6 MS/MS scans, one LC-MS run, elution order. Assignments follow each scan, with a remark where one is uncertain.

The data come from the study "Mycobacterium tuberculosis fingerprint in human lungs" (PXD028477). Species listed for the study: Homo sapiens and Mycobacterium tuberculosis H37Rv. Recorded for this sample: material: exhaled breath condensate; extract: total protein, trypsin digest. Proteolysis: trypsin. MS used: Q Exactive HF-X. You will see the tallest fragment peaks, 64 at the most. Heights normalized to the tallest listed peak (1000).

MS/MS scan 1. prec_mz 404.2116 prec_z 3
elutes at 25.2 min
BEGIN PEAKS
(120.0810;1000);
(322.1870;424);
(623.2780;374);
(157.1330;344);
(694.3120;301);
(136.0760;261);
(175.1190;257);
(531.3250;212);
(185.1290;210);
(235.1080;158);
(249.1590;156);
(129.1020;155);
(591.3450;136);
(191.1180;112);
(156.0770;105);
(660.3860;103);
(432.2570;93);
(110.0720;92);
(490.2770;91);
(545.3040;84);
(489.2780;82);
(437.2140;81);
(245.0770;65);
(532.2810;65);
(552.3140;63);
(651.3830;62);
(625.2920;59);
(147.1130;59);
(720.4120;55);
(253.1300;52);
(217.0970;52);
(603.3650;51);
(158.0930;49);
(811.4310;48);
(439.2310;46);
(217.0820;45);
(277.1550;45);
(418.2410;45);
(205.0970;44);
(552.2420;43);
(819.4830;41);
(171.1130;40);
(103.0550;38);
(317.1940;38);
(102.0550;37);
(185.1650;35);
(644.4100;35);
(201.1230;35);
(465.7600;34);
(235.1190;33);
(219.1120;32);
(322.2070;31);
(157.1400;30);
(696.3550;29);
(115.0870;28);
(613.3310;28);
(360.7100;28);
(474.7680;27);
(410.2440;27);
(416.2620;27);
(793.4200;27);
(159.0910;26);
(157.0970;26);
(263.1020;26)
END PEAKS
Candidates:
1) FDEVLRPTPH (0.85)
Explained peaks: [(120.0810, "F immonium"), (235.1080, "a2"), (156.0770, "y1"), (110.0720, "H immonium"), (532.2810, "y9++"), (720.4120, "y6"), (253.1300, "y2"), (819.4830, "y7"), (102.0550, "E immonium"), (465.7600, "y8-H2O++"), (235.1190, "y2-H2O"), (360.7100, "y6++"), (474.7680, "y8++"), (410.2440, "y7++"), (263.1020, "b2")]

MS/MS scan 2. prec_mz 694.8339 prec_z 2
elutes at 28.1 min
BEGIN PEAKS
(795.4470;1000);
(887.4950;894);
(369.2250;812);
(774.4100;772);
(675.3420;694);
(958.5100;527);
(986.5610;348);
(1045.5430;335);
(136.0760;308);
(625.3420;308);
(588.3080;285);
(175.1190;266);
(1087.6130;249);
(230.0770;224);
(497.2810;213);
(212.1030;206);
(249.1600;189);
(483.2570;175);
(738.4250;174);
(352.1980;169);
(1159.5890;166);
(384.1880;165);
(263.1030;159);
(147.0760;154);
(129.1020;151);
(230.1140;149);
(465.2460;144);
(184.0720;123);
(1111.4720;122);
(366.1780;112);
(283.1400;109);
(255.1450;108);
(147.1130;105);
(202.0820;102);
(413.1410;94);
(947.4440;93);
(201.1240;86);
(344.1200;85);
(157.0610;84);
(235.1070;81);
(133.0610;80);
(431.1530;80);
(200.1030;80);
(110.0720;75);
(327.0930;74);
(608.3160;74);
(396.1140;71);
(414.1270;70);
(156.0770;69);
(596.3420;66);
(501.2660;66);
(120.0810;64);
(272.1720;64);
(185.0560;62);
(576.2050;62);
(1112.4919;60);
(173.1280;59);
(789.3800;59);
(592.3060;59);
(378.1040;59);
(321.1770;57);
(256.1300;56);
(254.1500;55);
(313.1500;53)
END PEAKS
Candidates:
1) NN(+0.98)NSYGLQQPPR (0.65)
2) N(+0.98)NNSYGLQQPPR (0.35)
The doubt is over which residue is modified.
Explained peaks, assuming the first: [(795.4470, "y7"), (369.2250, "y3"), (958.5100, "y8"), (1045.5430, "y9"), (136.0760, "Y immonium"), (625.3420, "y5"), (175.1190, "y1"), (230.0770, "b2"), (497.2810, "y4"), (738.4250, "y6"), (352.1980, "y3-NH3"), (1159.5890, "y10"), (255.1450, "y2-NH3"), (202.0820, "a2"), (413.1410, "b4-H2O"), (344.1200, "b3"), (431.1530, "b4"), (327.0930, "b3-NH3"), (608.3160, "y5-NH3"), (414.1270, "b4-NH3"), (272.1720, "y2"), (576.2050, "b5-H2O")]

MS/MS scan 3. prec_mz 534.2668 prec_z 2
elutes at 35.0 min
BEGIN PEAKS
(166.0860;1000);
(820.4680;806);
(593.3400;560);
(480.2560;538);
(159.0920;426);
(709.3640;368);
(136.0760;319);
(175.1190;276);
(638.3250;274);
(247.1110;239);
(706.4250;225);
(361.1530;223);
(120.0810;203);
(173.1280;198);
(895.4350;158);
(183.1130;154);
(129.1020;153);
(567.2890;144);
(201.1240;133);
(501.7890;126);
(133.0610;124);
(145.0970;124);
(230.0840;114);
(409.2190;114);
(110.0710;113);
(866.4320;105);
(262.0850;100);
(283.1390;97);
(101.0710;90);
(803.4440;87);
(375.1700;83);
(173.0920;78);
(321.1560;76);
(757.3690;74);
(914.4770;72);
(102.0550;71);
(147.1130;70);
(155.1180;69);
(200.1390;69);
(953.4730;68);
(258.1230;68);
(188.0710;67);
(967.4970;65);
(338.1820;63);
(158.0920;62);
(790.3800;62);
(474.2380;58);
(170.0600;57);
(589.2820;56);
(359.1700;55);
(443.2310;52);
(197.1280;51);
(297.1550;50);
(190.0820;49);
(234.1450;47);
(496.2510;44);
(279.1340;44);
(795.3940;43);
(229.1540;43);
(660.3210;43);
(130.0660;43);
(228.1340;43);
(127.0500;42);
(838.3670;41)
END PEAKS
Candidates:
1) TAWAAASSFR (0.99)
Explained peaks: [(159.0920, "W immonium"), (709.3640, "y7"), (175.1190, "y1"), (638.3250, "y6"), (120.0810, "F immonium"), (895.4350, "y8"), (567.2890, "y5"), (145.0970, "a2"), (409.2190, "y3"), (173.0920, "b2"), (158.0920, "y1-NH3"), (359.1700, "b3"), (496.2510, "y4")]

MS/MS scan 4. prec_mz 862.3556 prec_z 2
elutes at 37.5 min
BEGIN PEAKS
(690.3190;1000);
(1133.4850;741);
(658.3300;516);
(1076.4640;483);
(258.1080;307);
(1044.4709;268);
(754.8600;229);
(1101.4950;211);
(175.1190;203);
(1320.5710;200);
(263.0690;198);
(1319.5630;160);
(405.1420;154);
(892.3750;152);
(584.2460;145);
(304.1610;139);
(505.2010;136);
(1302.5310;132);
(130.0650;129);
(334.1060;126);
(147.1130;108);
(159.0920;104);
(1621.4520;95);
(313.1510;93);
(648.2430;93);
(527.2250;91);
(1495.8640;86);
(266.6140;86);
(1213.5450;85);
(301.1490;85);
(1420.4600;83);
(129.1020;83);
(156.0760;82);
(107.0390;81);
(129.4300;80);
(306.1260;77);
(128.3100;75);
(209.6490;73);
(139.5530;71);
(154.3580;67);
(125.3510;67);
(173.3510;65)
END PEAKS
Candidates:
1) AADM(+15.99)WGPSSDPAW(+31.99)ER (0.85)
Explained peaks: [(690.3190, "y5"), (1133.4850, "y10"), (1076.4640, "y9"), (258.1080, "b3"), (175.1190, "y1"), (1320.5710, "y11 isotope"), (263.0690, "internal-DM(+15.99)"), (1319.5630, "y11"), (405.1420, "b4"), (892.3750, "y7"), (584.2460, "b6-CH4SO"), (304.1610, "y2"), (505.2010, "y3-NH3"), (1302.5310, "y11-NH3"), (334.1060, "internal-ADM(+15.99)"), (159.0920, "W immonium"), (648.2430, "b6"), (527.2250, "b5-CH4SO")]

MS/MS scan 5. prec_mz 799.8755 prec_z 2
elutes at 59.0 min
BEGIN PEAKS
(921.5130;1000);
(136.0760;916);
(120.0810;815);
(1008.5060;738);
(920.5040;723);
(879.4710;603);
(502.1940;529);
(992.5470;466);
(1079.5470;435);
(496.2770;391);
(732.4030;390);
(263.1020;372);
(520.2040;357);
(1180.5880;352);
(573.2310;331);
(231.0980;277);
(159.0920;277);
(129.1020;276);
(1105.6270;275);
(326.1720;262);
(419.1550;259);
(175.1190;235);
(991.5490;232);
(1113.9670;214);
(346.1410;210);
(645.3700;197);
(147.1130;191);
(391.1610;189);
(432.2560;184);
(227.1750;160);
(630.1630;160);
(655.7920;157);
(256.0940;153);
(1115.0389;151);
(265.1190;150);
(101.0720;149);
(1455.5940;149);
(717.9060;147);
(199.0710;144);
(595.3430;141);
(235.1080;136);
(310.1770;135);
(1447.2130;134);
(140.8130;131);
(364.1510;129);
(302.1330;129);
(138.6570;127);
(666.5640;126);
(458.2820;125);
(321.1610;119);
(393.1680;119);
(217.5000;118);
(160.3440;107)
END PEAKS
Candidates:
1) TN(-17.03)GYTAEFSNVSGLR (0.75)
Explained peaks: [(136.0760, "Y immonium"), (120.0810, "F immonium"), (1008.5060, "y9"), (879.4710, "y8"), (502.1940, "b5-H2O"), (1079.5470, "y10"), (732.4030, "y7"), (520.2040, "b5"), (1180.5880, "y11"), (573.2310, "b6-H2O"), (419.1550, "b4"), (175.1190, "y1"), (346.1410, "internal-EFS-H2O"), (645.3700, "y6"), (391.1610, "a4"), (432.2560, "y4"), (256.0940, "b3"), (265.1190, "internal-YT"), (199.0710, "b2"), (235.1080, "internal-FS"), (364.1510, "internal-EFS"), (302.1330, "internal-TAE")]

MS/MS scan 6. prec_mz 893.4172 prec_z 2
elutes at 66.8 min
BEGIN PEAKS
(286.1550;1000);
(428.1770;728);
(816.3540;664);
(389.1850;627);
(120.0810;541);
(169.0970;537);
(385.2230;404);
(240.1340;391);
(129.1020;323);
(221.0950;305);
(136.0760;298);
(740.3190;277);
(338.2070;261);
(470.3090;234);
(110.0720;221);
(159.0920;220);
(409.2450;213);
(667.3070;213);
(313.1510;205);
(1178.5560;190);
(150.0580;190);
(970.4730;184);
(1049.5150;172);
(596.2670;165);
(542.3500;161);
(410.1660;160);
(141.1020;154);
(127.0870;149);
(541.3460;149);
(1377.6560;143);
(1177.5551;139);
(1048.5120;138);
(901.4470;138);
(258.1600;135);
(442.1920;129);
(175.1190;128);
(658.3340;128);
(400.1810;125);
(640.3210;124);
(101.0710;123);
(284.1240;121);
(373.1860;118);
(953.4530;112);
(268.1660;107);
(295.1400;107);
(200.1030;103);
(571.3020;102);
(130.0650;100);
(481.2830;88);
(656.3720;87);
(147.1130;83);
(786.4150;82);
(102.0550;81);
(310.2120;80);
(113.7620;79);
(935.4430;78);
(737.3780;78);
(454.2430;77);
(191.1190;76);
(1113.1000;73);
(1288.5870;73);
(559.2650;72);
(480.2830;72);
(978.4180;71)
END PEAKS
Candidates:
1) VWVWSPTNPGASDPAAM (0.99)
Explained peaks: [(286.1550, "b2"), (428.1770, "internal-PGASD"), (816.3540, "y9"), (389.1850, "y4"), (385.2230, "b3"), (240.1340, "internal-PAA"), (221.0950, "y2"), (159.0920, "W immonium"), (313.1510, "internal-PTN"), (1178.5560, "b11-NH3"), (150.0580, "y1"), (970.4730, "b8"), (1049.5150, "b9-H2O"), (258.1600, "a2"), (658.3340, "b5"), (400.1810, "internal-SPTN"), (640.3210, "b5-H2O"), (284.1240, "internal-DPA"), (373.1860, "internal-VWS"), (953.4530, "b8-NH3"), (295.1400, "internal-PTN-H2O"), (571.3020, "b4"), (737.3780, "b6-H2O"), (559.2650, "internal-WVWS")]